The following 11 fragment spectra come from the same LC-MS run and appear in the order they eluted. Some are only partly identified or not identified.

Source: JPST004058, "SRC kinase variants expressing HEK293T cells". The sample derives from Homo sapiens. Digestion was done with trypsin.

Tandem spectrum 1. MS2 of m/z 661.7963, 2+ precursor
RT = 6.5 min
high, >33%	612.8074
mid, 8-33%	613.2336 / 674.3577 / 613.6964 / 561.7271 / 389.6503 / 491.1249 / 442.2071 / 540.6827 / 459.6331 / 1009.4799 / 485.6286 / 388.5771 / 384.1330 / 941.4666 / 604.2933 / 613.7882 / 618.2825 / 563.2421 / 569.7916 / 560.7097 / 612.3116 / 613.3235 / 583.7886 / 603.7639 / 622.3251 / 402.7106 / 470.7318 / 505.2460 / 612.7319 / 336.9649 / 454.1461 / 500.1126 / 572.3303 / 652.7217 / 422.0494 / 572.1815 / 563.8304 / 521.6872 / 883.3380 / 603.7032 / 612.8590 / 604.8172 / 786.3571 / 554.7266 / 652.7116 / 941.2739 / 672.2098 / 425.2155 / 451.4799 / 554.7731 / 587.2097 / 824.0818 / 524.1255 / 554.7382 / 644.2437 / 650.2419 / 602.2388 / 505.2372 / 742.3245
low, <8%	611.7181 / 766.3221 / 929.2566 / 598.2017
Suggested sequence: SKS[+79.9663]HESQLGNR
Probability: 90%
Precursor mass error: +0.3 ppm
Matched intensity: 21%
From protein: Kinase suppressor of Ras 1 (KSR1, Q8IVT5)
Residues whose order the peaks leave open: K2-S3, H4-E5, S6-R11
Annotated peaks: 470.7318 = y8²⁺ | 505.2460 = y9-H3PO4²⁺ | 612.8074 = precursor-H3PO4²⁺ | 618.2825 = y10²⁺ | 674.3577 = y6 | 1009.4799 = y9-H3PO4

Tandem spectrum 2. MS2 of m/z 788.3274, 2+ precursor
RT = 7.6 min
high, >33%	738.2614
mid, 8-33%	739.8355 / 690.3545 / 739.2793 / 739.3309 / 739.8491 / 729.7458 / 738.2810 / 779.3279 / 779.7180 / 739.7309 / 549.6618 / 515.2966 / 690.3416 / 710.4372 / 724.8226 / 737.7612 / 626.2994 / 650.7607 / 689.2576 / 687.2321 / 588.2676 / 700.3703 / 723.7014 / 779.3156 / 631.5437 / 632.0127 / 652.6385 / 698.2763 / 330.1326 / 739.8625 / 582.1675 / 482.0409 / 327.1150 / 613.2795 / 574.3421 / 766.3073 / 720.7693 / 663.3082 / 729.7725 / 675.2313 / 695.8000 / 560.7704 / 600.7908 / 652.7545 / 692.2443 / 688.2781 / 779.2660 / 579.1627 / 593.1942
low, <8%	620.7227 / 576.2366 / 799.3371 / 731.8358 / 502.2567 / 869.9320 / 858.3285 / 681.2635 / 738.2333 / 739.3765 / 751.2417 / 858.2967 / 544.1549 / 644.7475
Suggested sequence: GEATKRS[+79.9663]PS[+79.9663]PEEK
Probability: 60%
Runners-up: GEAT[+79.9663]KRSPS[+79.9663]PEEK, 20%; GEAT[+79.9663]KRS[+79.9663]PSPEEK, 10%
From protein: DnaJ homolog subfamily B member 2 (DNAJB2, P25686)
Annotated peaks (first sequence): 502.2567 = y4 | 650.7607 = b11²⁺ | 739.3309 = precursor-H3PO4²⁺ | 766.3073 = y6 | 779.3156 = precursor-H2O²⁺

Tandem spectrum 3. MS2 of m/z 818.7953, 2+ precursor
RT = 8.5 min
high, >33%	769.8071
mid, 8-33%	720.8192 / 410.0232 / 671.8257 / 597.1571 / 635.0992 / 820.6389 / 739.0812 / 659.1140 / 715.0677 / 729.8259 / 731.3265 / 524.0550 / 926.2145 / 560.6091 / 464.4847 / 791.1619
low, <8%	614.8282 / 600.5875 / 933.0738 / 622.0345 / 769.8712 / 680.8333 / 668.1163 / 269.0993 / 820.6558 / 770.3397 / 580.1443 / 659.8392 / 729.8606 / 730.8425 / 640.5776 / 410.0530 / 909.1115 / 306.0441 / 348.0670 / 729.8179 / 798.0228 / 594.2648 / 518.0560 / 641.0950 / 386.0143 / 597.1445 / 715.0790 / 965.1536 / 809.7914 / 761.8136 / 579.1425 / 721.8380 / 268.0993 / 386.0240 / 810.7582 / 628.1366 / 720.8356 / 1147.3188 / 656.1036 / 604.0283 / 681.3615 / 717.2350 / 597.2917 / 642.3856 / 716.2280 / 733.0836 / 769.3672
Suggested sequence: MY[+79.9663]GC[+57.0215]T[+79.9663]EAFLADAK
Probability: 60%
Annotated peaks: 769.8071 = precursor-H3PO4²⁺ | 809.7914 = precursor-H2O²⁺

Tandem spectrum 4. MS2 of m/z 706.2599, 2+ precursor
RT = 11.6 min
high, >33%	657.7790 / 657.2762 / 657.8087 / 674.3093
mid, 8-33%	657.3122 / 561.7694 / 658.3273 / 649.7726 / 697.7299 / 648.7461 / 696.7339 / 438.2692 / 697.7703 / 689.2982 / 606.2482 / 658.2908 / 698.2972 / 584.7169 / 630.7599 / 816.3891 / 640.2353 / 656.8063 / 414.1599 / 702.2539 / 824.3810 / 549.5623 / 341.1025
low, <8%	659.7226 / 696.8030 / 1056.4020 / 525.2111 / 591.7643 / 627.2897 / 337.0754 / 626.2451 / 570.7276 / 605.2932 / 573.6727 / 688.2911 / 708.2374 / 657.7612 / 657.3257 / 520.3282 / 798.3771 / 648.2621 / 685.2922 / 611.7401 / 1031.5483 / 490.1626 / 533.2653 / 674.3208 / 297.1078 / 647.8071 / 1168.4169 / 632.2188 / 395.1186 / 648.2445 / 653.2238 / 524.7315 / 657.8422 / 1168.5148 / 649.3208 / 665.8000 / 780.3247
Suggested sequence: DQDMYSDKS[+79.9663]DK
Probability: 55%
Runners-up: DQDMYS[+79.9663]DKSDK, 35%
From protein: Oxysterol-binding protein-related protein 8 (OSBPL8, Q9BZF1)
Annotated peaks (first sequence): 490.1626 = b4 | 584.7169 = y9²⁺ | 640.2353 = y10-NH3²⁺ | 648.7461 = y10²⁺ | 653.2238 = b5 | 657.2762 = precursor-H3PO4²⁺ | 824.3810 = y7-H3PO4 | 1168.4169 = y9

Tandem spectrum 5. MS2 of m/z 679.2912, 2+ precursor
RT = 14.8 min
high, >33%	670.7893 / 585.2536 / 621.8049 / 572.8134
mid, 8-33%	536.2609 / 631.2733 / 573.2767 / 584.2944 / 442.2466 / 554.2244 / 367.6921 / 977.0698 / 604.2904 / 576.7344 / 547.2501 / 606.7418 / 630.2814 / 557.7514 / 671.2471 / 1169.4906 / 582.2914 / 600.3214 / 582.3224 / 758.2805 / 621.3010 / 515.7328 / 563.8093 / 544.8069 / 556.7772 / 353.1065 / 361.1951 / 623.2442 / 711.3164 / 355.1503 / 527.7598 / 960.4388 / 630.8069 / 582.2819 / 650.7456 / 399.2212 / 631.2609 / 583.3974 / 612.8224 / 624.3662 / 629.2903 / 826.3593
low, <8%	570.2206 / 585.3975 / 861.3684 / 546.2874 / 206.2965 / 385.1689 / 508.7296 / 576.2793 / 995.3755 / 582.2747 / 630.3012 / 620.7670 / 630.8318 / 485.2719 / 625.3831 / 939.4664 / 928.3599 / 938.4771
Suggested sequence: TSPLNSSGSS[+79.9663]QGR
Probability: 60%
Runners-up: TSPLNSSGS[+79.9663]SQGR, 25%
From protein: Poly(A) polymerase alpha (PAPOLA, P51003)
Annotated peaks (first sequence): 399.2212 = b4 | 536.2609 = y11-H3PO4²⁺ | 573.2767 = y6-H3PO4 | 576.7344 = y11-NH3²⁺ | 582.2914 = b6-H2O | 585.2536 = y11²⁺ | 630.3012 = precursor-H3PO4²⁺ | 630.8069 = precursor-H3PO4²⁺ M+1 | 671.2471 = y6 | 758.2805 = y7 | 861.3684 = y9-H3PO4 | 1169.4906 = y11

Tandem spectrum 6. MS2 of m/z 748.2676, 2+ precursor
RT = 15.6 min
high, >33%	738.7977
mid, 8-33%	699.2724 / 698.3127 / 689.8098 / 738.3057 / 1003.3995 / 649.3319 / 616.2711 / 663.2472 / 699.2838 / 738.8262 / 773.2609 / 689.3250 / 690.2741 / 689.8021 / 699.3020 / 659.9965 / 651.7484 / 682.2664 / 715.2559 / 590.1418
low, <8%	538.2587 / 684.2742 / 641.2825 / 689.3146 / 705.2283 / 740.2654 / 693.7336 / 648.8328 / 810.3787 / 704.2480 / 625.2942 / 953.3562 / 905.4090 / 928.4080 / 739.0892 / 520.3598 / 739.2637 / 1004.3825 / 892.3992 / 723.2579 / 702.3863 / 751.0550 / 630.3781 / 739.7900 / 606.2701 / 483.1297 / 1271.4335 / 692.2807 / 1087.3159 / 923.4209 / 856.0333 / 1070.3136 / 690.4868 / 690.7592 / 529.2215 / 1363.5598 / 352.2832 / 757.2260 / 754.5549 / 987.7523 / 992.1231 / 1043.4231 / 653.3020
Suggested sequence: HSST[+79.9663]PNS[+79.9663]SEFSR
Probability: 50%
Runners-up: HSS[+79.9663]TPNS[+79.9663]SEFSR, 30%; HS[+79.9663]STPNS[+79.9663]SEFSR, 10%; HSS[+79.9663]T[+79.9663]PNSSEFSR, 10%
From protein: Protein SREK1IP1 (SREK1IP1, Q8N9Q2)
Annotated peaks (first sequence): 538.2587 = y4 | 606.2701 = b6-H3PO4 | 625.2942 = y5 | 699.2724 = precursor-H3PO4²⁺ | 704.2480 = b6 | 739.2637 = precursor-H2O²⁺ | 773.2609 = b7-H3PO4 | 905.4090 = y8-H3PO4 | 1003.3995 = y8 | 1087.3159 = b9 | 1271.4335 = y10

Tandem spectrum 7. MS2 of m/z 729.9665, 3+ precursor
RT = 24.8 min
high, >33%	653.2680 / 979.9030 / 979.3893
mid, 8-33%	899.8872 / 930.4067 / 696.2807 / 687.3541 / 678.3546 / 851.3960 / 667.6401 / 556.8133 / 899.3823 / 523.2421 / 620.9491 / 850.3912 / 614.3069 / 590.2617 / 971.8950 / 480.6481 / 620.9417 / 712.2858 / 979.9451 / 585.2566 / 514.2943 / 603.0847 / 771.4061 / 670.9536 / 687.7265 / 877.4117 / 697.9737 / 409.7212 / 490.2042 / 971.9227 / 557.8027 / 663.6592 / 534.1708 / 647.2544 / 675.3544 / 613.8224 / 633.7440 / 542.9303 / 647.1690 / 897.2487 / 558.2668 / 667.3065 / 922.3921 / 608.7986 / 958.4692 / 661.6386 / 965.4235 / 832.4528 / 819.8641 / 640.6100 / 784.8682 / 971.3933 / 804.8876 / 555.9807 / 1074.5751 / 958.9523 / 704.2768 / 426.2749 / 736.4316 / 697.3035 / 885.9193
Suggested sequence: TEC[+57.0215]C[+57.0215]S[+79.9663]DAGDSPLKPVSC[+57.0215]PK
Probability: 75%
Runners-up: TEC[+57.0215]C[+57.0215]SDAGDS[+79.9663]PLKPVSC[+57.0215]PK, 15%
From protein: Coiled-coil domain-containing protein 138 (CCDC138, Q96M89)
Annotated peaks (first sequence): 556.8133 = y10²⁺ | 653.2680 = y17³⁺ | 678.3546 = y13²⁺ | 687.3541 = y6 | 696.2807 = y18³⁺ | 697.3035 = precursor-H3PO4³⁺ | 850.3912 = y16-H3PO4²⁺ | 899.3823 = y16²⁺ | 899.8872 = y16²⁺ M+1 | 930.4067 = y17-H3PO4²⁺ | 979.3893 = y17²⁺

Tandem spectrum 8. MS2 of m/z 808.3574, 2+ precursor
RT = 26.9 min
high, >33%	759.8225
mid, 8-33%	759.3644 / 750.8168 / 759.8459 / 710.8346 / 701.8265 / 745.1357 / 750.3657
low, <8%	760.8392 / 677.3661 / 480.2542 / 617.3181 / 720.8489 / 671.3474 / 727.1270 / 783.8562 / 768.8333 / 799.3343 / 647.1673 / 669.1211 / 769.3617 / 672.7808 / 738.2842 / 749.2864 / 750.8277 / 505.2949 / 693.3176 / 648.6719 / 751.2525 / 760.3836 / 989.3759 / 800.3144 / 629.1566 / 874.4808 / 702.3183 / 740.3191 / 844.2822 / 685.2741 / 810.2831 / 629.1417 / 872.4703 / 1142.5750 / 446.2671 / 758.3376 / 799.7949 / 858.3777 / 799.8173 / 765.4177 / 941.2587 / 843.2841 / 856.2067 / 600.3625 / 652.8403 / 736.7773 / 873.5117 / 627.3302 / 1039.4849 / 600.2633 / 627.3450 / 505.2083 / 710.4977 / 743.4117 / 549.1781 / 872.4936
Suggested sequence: AISAHFDDS[+79.9663]SASSLK
Probability: 40%
Runners-up: AISAHFDDSS[+79.9663]ASSLK, 40%; AISAHFDDSSAS[+79.9663]SLK, 5%
From protein: Core histone macro-H2A.2 (MACROH2A2, Q9P0M6)
Annotated peaks (first sequence): 480.2542 = b5 | 505.2949 = y5 | 672.7808 = y12²⁺ | 759.3644 = precursor-H3PO4²⁺ | 989.3759 = y9

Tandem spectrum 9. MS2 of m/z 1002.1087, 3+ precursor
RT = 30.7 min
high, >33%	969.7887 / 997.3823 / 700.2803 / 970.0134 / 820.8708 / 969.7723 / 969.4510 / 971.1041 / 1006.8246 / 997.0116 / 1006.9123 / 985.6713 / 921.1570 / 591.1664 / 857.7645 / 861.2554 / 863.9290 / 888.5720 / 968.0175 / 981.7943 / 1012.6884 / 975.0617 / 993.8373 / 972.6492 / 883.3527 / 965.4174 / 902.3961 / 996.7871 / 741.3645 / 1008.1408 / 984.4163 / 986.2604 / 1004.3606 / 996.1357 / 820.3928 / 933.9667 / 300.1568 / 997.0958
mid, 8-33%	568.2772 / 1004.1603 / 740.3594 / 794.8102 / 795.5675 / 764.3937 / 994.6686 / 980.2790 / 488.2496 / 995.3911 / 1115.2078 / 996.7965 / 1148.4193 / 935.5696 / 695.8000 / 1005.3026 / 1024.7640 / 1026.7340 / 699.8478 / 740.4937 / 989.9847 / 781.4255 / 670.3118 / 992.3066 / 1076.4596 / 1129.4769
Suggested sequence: ALDS[+79.9663]NSLENDDLSAPGREPGHFNPESR
Probability: 20%
Runners-up: ALDSNS[+79.9663]LENDDLSAPGREPGHFNPESR, 20%; ALDSNSLENDDLS[+79.9663]APGREPGHFNPESR, 15%
Annotated peaks (first sequence): 300.1568 = b3 | 488.2496 = y4 | 740.3594 = y13²⁺ | 902.3961 = y24³⁺ | 969.4510 = precursor-H3PO4³⁺ | 969.7887 = precursor-H3PO4³⁺ M+1

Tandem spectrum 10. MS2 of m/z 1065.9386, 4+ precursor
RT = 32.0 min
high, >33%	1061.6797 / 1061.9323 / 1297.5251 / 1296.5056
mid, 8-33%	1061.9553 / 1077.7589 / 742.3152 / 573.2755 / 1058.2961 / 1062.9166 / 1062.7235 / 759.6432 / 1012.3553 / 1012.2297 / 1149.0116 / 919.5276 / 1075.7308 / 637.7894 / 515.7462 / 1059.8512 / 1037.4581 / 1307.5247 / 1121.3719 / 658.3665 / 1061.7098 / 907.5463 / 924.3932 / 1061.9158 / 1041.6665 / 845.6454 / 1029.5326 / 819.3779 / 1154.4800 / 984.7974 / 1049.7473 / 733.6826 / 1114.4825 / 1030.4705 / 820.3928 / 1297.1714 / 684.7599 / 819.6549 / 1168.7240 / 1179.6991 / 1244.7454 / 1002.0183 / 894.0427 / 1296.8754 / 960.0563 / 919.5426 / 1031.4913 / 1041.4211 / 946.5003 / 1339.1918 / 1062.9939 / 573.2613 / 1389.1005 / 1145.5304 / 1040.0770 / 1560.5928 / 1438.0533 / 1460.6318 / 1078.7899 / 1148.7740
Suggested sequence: unidentified

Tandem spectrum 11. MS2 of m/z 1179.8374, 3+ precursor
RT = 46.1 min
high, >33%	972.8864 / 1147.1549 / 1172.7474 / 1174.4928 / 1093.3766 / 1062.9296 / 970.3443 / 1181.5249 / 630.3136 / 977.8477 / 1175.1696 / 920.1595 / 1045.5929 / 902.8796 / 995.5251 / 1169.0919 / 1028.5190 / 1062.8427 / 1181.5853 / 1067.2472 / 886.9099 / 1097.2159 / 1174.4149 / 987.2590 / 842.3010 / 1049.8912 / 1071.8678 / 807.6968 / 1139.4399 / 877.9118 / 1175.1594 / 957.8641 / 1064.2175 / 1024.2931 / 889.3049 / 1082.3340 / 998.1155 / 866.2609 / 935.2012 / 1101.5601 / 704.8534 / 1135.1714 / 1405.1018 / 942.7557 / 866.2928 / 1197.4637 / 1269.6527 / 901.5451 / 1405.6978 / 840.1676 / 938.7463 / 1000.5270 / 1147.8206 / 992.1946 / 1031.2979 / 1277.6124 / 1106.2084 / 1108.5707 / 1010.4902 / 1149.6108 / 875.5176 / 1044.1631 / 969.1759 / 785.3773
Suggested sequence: KTPEGDAS[+79.9663]PST[+79.9663]PEENETTTTSAFTIQEYFAK
Probability: 10%
Runners-up: KT[+79.9663]PEGDAS[+79.9663]PSTPEENETTTTSAFTIQEYFAK, 10%; KTPEGDAS[+79.9663]PS[+79.9663]TPEENETTTTSAFTIQEYFAK, 5%
Annotated peaks (first sequence): 785.3773 = y6 | 842.3010 = b15-NH3²⁺ | 1147.1549 = precursor-H3PO4³⁺ | 1405.6978 = y12